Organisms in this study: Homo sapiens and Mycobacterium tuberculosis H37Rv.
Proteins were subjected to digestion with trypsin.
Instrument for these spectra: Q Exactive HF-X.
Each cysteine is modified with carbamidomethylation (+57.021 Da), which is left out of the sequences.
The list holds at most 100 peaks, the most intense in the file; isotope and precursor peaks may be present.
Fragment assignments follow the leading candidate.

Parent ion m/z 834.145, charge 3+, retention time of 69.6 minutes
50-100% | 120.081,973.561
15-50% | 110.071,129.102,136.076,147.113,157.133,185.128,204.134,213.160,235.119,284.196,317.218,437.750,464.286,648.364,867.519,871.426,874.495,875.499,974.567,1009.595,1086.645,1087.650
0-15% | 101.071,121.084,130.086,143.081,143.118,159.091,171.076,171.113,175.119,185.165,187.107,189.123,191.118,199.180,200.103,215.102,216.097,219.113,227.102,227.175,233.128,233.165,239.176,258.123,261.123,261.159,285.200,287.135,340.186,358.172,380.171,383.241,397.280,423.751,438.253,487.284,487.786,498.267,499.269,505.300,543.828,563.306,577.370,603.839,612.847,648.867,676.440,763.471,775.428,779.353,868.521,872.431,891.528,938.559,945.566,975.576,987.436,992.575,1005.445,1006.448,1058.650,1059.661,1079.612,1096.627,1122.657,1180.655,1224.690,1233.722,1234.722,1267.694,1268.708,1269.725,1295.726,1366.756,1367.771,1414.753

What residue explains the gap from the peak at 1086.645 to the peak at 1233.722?
The gap equals 147.077 and corresponds to phenylalanine (F), which has a residue mass of 147.068.

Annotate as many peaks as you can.
y1 +K = 147.113; y2 +G = 204.134; y3 +L = 317.218; y4 +F = 464.286; y5 +L = 577.370; y6 +V = 676.440; y7 +S = 763.471; y8 +Q = 891.528; y9 +T = 992.575; y10 +S = 1079.612; y11 +T = 1180.655; y12 +S = 1267.694; y13 +F = 1414.753; b6 = 775.428; b7 +V = 874.495; b7 2+ = 437.750; b8 +V = 973.561; b8 2+ = 487.284; b9 +I = 1086.645; b9 2+ = 543.828; b10 +F = 1233.722; y1-H2O = 129.102; y1-NH3 = 130.086; y2-NH3 = 187.107; a8 = 945.566; a9 = 1058.650; imm. Q = 101.071; imm. F = 120.081; imm. F 13C = 121.084; b7 2+ 13C = 438.253; b8 2+ 13C = 487.786; b7 13C = 875.499; b8 13C = 974.567; b8 13C2 = 975.576; a9 13C = 1059.661; b9 13C = 1087.650; b10 13C = 1234.722; y12 13C = 1268.708

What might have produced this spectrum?
FNRPFLVVIFSTSTQSVLFLGK (90%)

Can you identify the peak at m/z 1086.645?
m/z 1086.645 is identified as b9, representing the first 9 residues (FNRPFLVVI), charge 1+.

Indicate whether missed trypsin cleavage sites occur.
None.

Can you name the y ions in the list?
y1, y2, y3, y4, y5, y6, y7, y8, y9, y10, y11, y12 and y13.

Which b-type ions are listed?
b6, b7, b8, b9 and b10.